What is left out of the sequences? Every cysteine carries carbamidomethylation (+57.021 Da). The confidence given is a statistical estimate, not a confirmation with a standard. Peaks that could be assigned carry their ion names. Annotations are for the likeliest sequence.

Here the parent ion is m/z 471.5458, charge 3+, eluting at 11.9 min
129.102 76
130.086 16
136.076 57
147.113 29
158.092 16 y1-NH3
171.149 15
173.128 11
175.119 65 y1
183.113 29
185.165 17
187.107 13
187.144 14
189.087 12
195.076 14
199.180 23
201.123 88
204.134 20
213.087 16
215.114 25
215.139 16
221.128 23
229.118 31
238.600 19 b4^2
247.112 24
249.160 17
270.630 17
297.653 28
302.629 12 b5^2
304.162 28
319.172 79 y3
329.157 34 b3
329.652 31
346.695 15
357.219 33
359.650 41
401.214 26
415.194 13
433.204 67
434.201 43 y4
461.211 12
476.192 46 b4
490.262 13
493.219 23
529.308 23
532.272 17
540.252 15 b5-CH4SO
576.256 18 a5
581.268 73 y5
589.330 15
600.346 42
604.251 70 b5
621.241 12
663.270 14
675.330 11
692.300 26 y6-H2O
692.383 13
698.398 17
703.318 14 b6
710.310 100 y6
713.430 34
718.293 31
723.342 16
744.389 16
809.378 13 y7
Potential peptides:
1) RGDM[+15.9949]QVEFDGSR (prob. 0.99)
Chemical formula: C56H89N19O22S; Explained intensity: 35%; Cleavages seen: 8 of 11; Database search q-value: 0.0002; Order not shown by the fragments: R1-D3, G10-S11

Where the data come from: Digestion of the proteins employed trypsin. Peptides were fragmented with HCD and the spectra were recorded on Orbitrap Fusion.